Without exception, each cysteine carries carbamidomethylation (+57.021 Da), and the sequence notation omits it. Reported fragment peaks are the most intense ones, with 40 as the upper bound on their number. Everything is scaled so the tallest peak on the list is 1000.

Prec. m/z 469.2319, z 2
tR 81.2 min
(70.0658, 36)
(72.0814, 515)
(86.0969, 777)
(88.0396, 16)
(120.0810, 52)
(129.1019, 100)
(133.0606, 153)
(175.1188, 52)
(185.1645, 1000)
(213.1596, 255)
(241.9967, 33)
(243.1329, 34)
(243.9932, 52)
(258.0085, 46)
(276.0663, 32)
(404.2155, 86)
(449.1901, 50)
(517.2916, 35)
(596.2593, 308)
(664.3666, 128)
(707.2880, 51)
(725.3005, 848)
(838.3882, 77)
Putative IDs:
#1 VIEFNCR	0.99
Mods: only the fixed ones
Intensity explained: 85%
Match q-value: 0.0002
Source protein: Phosphoribosylamine--glycine ligase (purD, Q88DK2)
Position in protein: 283-289
Protein's organism: Pseudomonas putida
Neutral mass: 936.449 Da
Peak labels:
(70.0658, 36) "none"
(72.0814, 515) "Imm-V"
(86.0969, 777) "Imm-L/I"
(88.0396, 16) "none"
(120.0810, 52) "Imm-F"
(129.1019, 100) "none"
(133.0606, 153) "none"
(175.1188, 52) "y1"
(185.1645, 1000) "a2"
(213.1596, 255) "b2"
(241.9967, 33) "none"
(243.1329, 34) "int IE"
(243.9932, 52) "none"
(258.0085, 46) "none"
(276.0663, 32) "none"
(404.2155, 86) "none"
(449.1901, 50) "y3"
(517.2916, 35) "none"
(596.2593, 308) "y4"
(664.3666, 128) "none"
(707.2880, 51) "y5-H2O"
(725.3005, 848) "y5"
(838.3882, 77) "y6"

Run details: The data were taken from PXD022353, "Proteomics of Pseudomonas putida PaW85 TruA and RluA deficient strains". The specimen is from Pseudomonas putida KT2440. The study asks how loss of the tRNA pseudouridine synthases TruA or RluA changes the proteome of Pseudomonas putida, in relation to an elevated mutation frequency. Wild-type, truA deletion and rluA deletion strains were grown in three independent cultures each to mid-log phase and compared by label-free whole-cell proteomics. enzyme=trypsin. The instrument was LTQ Orbitrap XL.